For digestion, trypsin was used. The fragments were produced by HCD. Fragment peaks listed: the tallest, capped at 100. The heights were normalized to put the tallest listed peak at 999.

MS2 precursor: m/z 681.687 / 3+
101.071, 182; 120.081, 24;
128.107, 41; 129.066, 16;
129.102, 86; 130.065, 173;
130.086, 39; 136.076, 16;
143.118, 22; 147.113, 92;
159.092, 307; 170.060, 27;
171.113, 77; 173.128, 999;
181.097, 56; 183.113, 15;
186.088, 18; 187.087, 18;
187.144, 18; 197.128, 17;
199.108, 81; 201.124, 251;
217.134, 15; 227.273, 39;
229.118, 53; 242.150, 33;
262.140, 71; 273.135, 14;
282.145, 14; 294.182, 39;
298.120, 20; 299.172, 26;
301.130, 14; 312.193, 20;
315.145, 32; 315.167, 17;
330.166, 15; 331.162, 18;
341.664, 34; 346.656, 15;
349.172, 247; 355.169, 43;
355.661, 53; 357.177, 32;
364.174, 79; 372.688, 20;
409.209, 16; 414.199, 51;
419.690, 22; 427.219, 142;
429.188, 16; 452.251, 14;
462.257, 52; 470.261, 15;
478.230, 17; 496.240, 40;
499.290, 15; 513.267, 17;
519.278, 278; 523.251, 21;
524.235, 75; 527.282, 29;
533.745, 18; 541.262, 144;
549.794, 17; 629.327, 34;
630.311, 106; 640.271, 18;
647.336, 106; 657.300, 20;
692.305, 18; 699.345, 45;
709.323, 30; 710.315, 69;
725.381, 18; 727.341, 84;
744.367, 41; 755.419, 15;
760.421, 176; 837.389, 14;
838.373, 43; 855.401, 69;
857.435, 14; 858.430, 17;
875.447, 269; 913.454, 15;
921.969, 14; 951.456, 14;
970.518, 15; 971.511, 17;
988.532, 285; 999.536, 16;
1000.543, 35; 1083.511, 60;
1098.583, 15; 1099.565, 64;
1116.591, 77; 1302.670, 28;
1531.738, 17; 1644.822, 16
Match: TVPTLDNWQLDLQGISDK
Confidence: 0.99
Next best: -
Modified residues: none
Bonds covered: 14 of 17
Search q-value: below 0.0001
Assigned peaks: 101.07 -> imm(Q); 129.10 -> y1-H2O; 130.09 -> y1-NH3; 143.12 -> int. GI-CO; 147.11 -> y1; 159.09 -> imm(W); 171.11 -> int. GI; 173.13 -> a2; 181.10 -> int. PT-H2O; 183.11 -> b2-H2O; 186.09 -> int. QG; 197.13 -> int. VP; 199.11 -> int. PT; 201.12 -> b2; 229.12 -> int. LD; 242.15 -> int. QL; 262.14 -> y2; 273.14 -> int. NW-CO; 294.18 -> int. PTL-H2O; 299.17 -> int. LQG; 301.13 -> int. NW; 312.19 -> int. PTL; 315.15 -> int. WQ; 315.17 -> y6-H2O 2+; 330.17 -> int. TLD; 331.16 -> y3-H2O; 349.17 -> y3; 357.18 -> int. QLD; 414.20 -> int. DLQG; 427.22 -> int. PTLD; 429.19 -> int. NWQ; 462.26 -> y4; 470.26 -> int. QLDL; 519.28 -> y5; 541.26 -> int. PTLDN; 549.79 -> y10-H2O 2+; 629.33 -> y6-H2O; 630.31 -> y6-NH3; 647.34 -> y6; 727.34 -> int. PTLDNW; 760.42 -> y7; 857.44 -> y8-H2O; 875.45 -> y8; 913.45 -> y16-NH3 2+; 921.97 -> y16 2+; 970.52 -> y9-H2O; 988.53 -> y9; 1098.58 -> y10-H2O; 1099.57 -> y10-NH3; 1116.59 -> y10; 1302.67 -> y11; 1531.74 -> y13; 1644.82 -> y14